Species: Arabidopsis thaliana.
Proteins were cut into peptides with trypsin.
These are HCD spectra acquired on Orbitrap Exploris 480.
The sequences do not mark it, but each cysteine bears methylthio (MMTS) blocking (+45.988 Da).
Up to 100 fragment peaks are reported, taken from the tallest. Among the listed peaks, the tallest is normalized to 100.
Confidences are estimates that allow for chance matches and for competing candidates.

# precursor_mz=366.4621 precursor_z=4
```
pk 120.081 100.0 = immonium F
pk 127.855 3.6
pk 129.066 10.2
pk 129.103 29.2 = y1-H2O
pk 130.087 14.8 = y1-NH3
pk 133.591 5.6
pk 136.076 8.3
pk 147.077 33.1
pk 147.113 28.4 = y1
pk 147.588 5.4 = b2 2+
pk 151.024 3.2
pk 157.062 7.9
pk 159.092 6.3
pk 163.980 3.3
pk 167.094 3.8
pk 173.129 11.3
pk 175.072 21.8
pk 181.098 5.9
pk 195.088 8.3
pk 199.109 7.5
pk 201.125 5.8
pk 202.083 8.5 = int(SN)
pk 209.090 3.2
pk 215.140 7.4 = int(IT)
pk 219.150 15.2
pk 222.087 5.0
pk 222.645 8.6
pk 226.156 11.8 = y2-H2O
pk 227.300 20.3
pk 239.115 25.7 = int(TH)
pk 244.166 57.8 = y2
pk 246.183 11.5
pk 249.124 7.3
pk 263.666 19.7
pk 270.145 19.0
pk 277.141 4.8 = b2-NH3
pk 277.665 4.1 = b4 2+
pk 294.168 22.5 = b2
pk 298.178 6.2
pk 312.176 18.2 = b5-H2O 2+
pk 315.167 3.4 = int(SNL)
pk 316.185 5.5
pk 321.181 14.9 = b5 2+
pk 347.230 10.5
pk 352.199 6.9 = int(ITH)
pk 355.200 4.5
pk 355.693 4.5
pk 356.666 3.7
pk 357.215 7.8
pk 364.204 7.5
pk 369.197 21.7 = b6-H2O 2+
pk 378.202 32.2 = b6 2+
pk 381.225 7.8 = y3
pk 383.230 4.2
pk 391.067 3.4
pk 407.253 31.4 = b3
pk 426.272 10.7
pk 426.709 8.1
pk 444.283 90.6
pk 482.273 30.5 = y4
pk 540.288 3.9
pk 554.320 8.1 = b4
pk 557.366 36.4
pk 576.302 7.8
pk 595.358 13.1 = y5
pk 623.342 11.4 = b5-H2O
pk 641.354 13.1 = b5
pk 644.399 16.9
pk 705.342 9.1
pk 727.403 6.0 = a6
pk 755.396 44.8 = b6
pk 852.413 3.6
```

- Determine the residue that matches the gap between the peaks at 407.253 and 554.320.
  With a residue mass of 147.068, phenylalanine (F) matches the gap of 147.067.

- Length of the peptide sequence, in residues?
  12 residues long.

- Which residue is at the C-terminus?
  Lysine (K).

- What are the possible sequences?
  RHLFSNLITHPK, 99%

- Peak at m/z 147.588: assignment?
  Peak m/z 147.588 -> b2 2+: the first 2 residues (RH), charge 2+.

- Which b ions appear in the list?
  b2, b3, b4, b5 and b6.

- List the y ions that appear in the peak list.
  y1, y2, y3, y4 and y5.

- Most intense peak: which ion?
  m/z: 120.081 | Ion: immonium F | Description: the immonium ion of phenylalanine